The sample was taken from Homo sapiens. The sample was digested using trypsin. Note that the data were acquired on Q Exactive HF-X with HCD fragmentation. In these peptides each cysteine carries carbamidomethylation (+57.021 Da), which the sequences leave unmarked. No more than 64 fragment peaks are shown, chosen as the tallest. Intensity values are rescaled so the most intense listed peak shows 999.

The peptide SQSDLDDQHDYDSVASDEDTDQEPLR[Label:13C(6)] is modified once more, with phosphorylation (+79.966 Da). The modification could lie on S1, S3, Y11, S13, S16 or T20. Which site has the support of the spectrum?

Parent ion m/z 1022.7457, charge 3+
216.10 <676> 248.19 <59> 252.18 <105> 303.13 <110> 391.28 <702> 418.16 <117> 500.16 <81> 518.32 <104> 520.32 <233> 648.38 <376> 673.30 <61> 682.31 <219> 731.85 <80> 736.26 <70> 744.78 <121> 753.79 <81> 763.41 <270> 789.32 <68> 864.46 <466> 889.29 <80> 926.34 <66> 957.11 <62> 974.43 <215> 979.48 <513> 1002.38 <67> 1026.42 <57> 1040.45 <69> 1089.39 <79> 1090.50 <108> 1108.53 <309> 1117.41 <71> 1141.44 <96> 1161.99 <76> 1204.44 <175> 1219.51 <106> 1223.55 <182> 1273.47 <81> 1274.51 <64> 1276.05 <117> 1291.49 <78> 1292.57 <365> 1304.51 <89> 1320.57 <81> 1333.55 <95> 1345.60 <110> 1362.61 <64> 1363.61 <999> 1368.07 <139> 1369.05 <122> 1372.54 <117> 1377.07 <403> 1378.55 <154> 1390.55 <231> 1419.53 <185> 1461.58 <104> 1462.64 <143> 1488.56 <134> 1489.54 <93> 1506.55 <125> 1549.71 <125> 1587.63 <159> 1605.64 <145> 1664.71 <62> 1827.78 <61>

S16 is the site: SQSDLDDQHDYDSVAS[Phospho]DEDTDQEPLR[Label:13C(6)]. Evidence: y11 at 1390.55, b13 at 1506.55 and b14 at 1605.64. Fits S16. Does not fit S13. y7 at 864.46, y8 at 979.48 and y9 at 1108.53: consistent with S16, not with T20. The observation of y11 at 1390.55, b12 at 1419.53 and b14 at 1605.64 is consistent with S16 and inconsistent with Y11.

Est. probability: 0.99
Assignments:
216.10 b2
303.13 b3
391.28 y3
418.16 b4
520.32 y4
648.38 y5
682.31 y12-H3PO4++
731.85 y13-H3PO4++
744.78 b13-H2O++
753.79 b13++
763.41 y6
864.46 y7
979.48 y8
1026.42 b9
1040.45 y18-H3PO4++
1108.53 y9
1141.44 b10
1161.99 y20-H3PO4++
1219.51 y21-H3PO4++
1223.55 y10
1276.05 y22-H3PO4++
1292.57 y11-H3PO4
1304.51 b11
1333.55 y23-H3PO4++
1363.61 y12-H3PO4
1372.54 y11-H2O
1377.07 y24-H3PO4++
1390.55 y11
1419.53 b12
1461.58 y12
1488.56 b13-H2O
1489.54 b13-NH3
1506.55 b13
1549.71 y14-H3PO4
1587.63 b14-H2O
1605.64 b14